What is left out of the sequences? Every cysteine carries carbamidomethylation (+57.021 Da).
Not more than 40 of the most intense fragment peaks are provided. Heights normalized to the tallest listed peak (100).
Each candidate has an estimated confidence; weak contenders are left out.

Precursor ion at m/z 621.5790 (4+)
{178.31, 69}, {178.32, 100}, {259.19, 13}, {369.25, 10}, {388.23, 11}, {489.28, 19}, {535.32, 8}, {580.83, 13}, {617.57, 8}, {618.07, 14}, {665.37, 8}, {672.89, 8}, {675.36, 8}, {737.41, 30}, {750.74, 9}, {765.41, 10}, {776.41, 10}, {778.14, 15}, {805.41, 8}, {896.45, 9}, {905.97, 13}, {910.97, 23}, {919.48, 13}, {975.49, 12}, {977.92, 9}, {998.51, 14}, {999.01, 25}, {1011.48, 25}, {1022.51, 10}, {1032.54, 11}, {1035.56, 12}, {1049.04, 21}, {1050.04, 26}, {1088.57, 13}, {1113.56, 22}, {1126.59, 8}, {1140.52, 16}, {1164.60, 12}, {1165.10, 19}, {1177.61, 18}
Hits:
- FSGLIETMDEAIKFPIWTEKK	almost certain, 99%
Cleavages seen: 13 of 20
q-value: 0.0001
Observed mass: 2482.287 Da
Residues the ladder does not order: F1-G3, A11-I12, K13-I16
Ion assignments: z12²⁺ = 737.41 | c9 = 1011.48 | c17²⁺ 13C = 999.01 | z15²⁺ = 910.97 | c19²⁺ = 1113.56 | c18²⁺ = 1049.04 | z4 = 489.28 | c20²⁺ = 1177.61 | c10 = 1140.52 | c17²⁺ = 998.51 | z2 = 259.19 | z18²⁺ = 1088.57 | z9²⁺ = 580.83 | z16²⁺ = 975.49 | z3 = 388.23 | c7 = 765.41 | c8 = 896.45 | z5 = 675.36 | c5 = 535.32 | z11²⁺ = 672.89

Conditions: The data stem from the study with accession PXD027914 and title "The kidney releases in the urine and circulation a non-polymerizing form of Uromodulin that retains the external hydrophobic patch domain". Sample details: organism: Homo sapiens; method: Orbitrap Fusion Lumos, trypsin digest, EThcD. Digest: trypsin. Fragmentation: EThcD.